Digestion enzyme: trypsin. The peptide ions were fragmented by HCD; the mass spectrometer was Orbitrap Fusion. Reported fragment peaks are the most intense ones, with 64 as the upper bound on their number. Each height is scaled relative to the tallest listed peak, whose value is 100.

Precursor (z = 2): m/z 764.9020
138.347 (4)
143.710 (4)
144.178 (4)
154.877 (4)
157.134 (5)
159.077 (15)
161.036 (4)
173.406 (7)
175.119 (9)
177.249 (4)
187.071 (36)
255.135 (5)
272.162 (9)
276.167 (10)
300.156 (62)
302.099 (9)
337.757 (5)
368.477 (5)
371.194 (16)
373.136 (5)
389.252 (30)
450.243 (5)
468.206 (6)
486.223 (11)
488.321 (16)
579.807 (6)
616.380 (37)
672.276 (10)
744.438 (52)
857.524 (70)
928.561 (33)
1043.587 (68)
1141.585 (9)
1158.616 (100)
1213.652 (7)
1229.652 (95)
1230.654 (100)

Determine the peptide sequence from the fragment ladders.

With m/z 764.9020 and charge 2+, the precursor has a neutral mass of 1527.789 Da.

Take water plus a proton (19.018) as the start and read the y series from the C-terminus:
y1 175.119: +156.101 = R
y2 276.167: +101.048 = T
y3 389.252: +113.085 = L/I
y4 488.321: +99.069 = V
y5 616.380: +128.059 = Q
y6 744.438: +128.058 = Q
y7 857.524: +113.086 = L/I
y8 928.561: +71.037 = A
y9 1043.587: +115.026 = perhaps D
y10 1158.616: +115.029 = D
y11 1229.652: +71.036 = A
Between the last y ion and the whole peptide (MH+): 299.14 = possibly L/I + W

The b ladder begins at 1.007 (a proton) and is read from the N-terminus:
b? 187.071: +186.064 = possibly W, or A + D, or E + G
b? 300.156: +113.085 = L/I
b? 371.194: +71.038 = A
b? 486.223: +115.029 = D

Result: <186.064>LAD<115.026>ALQQVLTR, incomplete where a mass is shown. I and L are not distinguished.

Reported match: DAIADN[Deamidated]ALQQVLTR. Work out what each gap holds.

The gap of 186.064 is DA, calculated 186.064.
The gap of 115.026 is N[Deamidated], calculated 115.027.
Its calculated mass is 1527.789 Da, and the precursor gives 1527.789.

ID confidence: 99%
Explained peaks: 159.077 a2; 175.119 y1; 187.071 b2; 272.162 a3; 276.167 y2; 300.156 b3; 302.099 internal ADN[Deamidated]; 371.194 b4; 373.136 internal ADN[Deamidated]A; 389.252 y3; 468.206 b5-H2O; 486.223 b5; 488.321 y4; 579.807 y10++; 616.380 y5; 744.438 y6; 857.524 y7; 928.561 y8; 1043.587 y9; 1141.585 y10-NH3; 1158.616 y10; 1229.652 y11; 1230.654 y11 isotope